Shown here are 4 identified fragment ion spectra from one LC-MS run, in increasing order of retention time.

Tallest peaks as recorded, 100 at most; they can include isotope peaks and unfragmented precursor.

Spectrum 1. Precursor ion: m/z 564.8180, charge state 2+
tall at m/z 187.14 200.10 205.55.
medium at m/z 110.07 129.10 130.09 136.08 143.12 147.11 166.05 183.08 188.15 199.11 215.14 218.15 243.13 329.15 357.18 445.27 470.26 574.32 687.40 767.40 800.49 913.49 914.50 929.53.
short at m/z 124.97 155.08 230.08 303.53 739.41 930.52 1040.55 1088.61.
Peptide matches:
#1 AQEILENIAK | high, 99%
Protein: Thermosome subunit (PFDSM3638_09940, A0A5C0XS07)
Protein positions: 135-144
Order not fixed by the main ion series: A1-Q2, N7-I8
Peak annotations:
- 200.10: b2
- 183.08: b2-NH3
- 357.18: internal-LEN
- 129.10: y1-H2O
- 687.40: y6
- 329.15: b3
- 218.15: y2
- 929.53: y8
- 470.26: internal-ILEN
- 147.11: y1
- 574.32: y5
- 130.09: y1-NH3
- 800.49: y7
- 445.27: y4
- 1040.55: y9-NH3

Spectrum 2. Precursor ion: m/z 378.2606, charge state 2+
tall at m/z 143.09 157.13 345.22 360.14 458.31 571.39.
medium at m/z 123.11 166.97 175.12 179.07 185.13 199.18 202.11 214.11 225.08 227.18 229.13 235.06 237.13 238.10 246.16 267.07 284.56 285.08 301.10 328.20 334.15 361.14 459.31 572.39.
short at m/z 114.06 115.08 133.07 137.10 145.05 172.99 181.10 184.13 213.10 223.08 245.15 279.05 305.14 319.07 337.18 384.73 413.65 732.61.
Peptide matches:
#1 AILLVAR | high, 99%
Protein: A-type ATP synthase subunit A (atpA, Q8U4A6)
Protein positions: 915-921
Order not fixed by the main ion series: A1-I2
Peak annotations:
- 157.13: a2
- 571.39: y5
- 458.31: y4
- 345.22: y3
- 175.12: y1
- 185.13: b2
- 227.18: internal-IL
- 572.39: y5 isotope
- 229.13: y2-NH3
- 199.18: internal-IL-CO
- 328.20: y3-NH3
- 459.31: y4 isotope
- 246.16: y2

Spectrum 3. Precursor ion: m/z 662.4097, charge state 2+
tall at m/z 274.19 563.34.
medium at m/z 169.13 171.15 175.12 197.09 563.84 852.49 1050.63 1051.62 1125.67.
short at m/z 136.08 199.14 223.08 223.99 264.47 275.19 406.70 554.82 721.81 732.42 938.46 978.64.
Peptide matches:
#1 VVPVGTILRDVR | fairly high, 90%
Protein: Oxidative cyclase (PF0041, Q8U4N9)
Protein positions: 463-474
Order not fixed by the main ion series: P3-D10
Peak annotations:
- 274.19: y2
- 563.34: y10++
- 1050.63: b10
- 171.15: a2
- 563.84: y10++ isotope
- 175.12: y1
- 1125.67: y10
- 554.82: y10-NH3++
- 275.19: y2 isotope
- 199.14: b2

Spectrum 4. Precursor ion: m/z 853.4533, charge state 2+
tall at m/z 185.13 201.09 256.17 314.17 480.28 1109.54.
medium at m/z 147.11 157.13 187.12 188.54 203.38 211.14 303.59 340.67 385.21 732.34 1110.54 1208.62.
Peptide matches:
#1 ALAEIVAENSEVYGIK | fairly high, 90%
Protein: Homoserine dehydrogenase (PFDSM3638_05530, A0A5C0XSD3)
Protein positions: 17-32
Order not fixed by the main ion series: A1-L2, A7-V12, Y13-I15
Peak annotations:
- 185.13: b2
- 201.09: internal-AE
- 480.28: y4
- 314.17: internal-LAE
- 1109.54: y10
- 256.17: b3
- 157.13: a2
- 1208.62: y11
- 1110.54: y10 isotope
- 385.21: b4
- 147.11: y1

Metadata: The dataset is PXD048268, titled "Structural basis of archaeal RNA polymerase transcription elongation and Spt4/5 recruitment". Species sampled: Pyrococcus furiosus. Structure-function study of archaeal RNA polymerase and Spt4/5 in Pyrococcus furiosus. Affinity purification-mass spectrometry compared His-tagged RNA polymerase (rpoD-tagged strain) pulldowns with a His-tag-only control strain to identify interacting proteins, four replicates each. Recorded for this sample: strain: HisOnly; material: His-tag affinity eluate from cell lysate; genotype: plasmid expressing 6xHis-tag only; treatment: pulldown bait: His-tag only (control); time: 12 hours growth; medium: half-strength SME with yeast extract, peptone, pyruvate; setting: 95 °C, anaerobic. Protein digestion was performed with trypsin. Instrument of acquisition: Q Exactive HF.